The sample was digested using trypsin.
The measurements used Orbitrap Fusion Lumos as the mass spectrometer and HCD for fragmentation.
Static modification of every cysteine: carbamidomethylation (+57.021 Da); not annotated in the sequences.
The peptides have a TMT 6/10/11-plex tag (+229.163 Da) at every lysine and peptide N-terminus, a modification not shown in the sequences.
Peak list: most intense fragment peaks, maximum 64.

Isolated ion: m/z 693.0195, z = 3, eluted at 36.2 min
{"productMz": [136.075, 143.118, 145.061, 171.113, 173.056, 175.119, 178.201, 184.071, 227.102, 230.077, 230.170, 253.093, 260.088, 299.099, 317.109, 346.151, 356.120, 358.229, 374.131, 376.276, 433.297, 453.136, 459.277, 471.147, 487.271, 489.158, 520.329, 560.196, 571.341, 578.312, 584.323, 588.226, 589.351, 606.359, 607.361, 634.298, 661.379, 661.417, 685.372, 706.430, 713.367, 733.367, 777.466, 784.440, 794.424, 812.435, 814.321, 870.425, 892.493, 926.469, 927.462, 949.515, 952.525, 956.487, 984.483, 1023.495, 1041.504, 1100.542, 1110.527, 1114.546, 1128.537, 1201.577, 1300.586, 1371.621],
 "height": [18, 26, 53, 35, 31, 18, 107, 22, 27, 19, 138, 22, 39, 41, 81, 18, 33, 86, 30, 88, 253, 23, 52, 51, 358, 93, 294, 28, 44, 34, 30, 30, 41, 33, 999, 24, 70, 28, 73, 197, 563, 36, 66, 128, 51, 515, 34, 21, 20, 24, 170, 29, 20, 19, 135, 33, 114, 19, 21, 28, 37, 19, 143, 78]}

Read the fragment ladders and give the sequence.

Precursor at m/z 693.0195 and 3+, hence neutral mass 2076.037 Da.

y ions in order from the C-terminus, measured from water plus a proton (19.018):
y1 376.276: +357.258 = K(+229.16)
y2 433.297: +57.021 = G
y3 520.329: +87.032 = S
y4 607.361: +87.032 = S
y5 706.430: +99.069 = V
y6 777.466: +71.036 = A
y7 892.493: +115.027 = D
y8 949.515: +57.022 = G
End of the y ladder to MH+: 1127.53 = a gap that this step does not resolve

Beginning at a proton (1.007), read the b ions from the N-terminus:
b1 358.229: +357.222 = Q with the terminal +229.16
b2 487.271: +129.042 = E
b3 584.323: +97.052 = P
b4 713.367: +129.044 = E
b5 812.435: +99.068 = V
b6 927.462: +115.027 = tentatively D
b7 984.483: +57.021 = G
b8 1041.504: +57.021 = G
b9 1128.537: +87.033 = S
b11 1300.586: +172.049 = a gap (could be D + G, in either order)
b12 1371.621: +71.035 = A

Sequence with mass gaps: QEPEV(115.027 Da)GGSGDAVSSGK.

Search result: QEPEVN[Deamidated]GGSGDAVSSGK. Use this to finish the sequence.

The gap of 115.027 is N[Deamidated], calculated 115.027.
The whole peptide comes to 2076.038 Da, against 2076.037 measured.

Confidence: very strong, 99%
Assigned peaks:
143.118	int. AV-CO
145.061	int. GS
171.113	int. AV
173.056	int. N[Deamidated]G
227.102	int. EP
230.077	int. N[Deamidated]GG
230.170	tag ion
260.088	int. SGD
317.109	int. N[Deamidated]GGS
358.229	b1
376.276	y1
433.297	y2
459.277	a2
487.271	b2
520.329	y3
584.323	b3
589.351	y4-H2O
607.361	y4
685.372	a4
706.430	y5
713.367	b4
777.466	y6
784.440	a5
794.424	b5-H2O
812.435	b5
892.493	y7
927.462	b6
949.515	y8
956.487	a7
984.483	b7
1023.495	b8-H2O
1041.504	b8
1100.542	a9
1110.527	b9-H2O
1128.537	b9
1300.586	b11
1371.621	b12